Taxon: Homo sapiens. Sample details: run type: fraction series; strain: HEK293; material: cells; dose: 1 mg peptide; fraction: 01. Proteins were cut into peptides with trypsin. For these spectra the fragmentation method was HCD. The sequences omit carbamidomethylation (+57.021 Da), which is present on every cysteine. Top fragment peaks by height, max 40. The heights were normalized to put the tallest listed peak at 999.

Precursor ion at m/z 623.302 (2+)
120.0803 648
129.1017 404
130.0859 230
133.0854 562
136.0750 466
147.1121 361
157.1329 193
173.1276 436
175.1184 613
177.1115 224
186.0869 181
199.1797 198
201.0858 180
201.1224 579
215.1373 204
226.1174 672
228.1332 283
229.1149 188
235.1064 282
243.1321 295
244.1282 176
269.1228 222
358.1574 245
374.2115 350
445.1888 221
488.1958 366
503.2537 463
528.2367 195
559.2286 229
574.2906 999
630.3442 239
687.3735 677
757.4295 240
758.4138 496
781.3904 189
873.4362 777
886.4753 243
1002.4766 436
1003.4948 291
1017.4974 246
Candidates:
1. (carb)-SLEDALAEAQR, probability 0.99
Mods: carbamylation on the N-terminus; Elemental formula: C50H84N16O21; Share of listed intensity explained: 50%; Bond coverage: 8 of 10; Source protein: Structural maintenance of chromosomes protein 2 (SMC2, O95347); Measured neutral mass: 1244.589 Da; Order not shown by the fragments: S1-L2, A9-Q10
Interpreted peaks: y1+ 175.1184; y3+ 374.2115; y4+ 503.2537; y5+ 574.2906; y6+ 687.3735; y7+ 758.4138; y8+ 873.4362; y9+ 1002.4766; b2+ 244.1282; b4+ 488.1958; b5+ 559.2286; b2-H2O+ 226.1174; AE internal 201.0858; LE-CO internal 215.1373; LE internal 243.1321; LED internal 358.1574